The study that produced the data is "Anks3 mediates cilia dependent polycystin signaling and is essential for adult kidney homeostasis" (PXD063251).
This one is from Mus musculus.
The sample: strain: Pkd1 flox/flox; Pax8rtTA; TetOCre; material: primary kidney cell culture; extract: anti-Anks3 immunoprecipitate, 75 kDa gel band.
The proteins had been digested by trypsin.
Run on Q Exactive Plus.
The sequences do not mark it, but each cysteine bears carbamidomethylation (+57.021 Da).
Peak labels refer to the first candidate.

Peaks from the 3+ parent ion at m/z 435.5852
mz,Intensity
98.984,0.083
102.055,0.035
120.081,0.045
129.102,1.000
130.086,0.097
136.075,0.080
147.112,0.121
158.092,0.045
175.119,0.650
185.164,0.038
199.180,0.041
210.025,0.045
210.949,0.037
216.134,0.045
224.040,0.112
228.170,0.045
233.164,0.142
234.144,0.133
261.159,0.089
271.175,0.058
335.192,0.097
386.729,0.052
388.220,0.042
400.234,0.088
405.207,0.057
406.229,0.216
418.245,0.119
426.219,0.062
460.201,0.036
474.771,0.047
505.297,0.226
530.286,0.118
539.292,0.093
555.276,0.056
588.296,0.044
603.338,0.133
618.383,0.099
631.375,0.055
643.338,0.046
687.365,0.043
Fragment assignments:
102.055  Imm-E
129.102  y1-H2O
130.086  y1-NH3
147.112  y1
216.134  y2-H2O
228.170  b2
234.144  y2
335.192  y3
388.220  y4-H2O
406.229  y4
460.201  int KESD
474.771  y9++
505.297  y5
530.286  y10-H2O++
539.292  y10++
603.338  y11++
618.383  y6
687.365  b6
Top hit: VKESDKLVATSK
Certainty: near certain, 99%
Mods: none
Mass error: -0.7 ppm
Share of listed intensity explained: 56%
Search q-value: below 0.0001
Residues the ladder does not order: S4-K6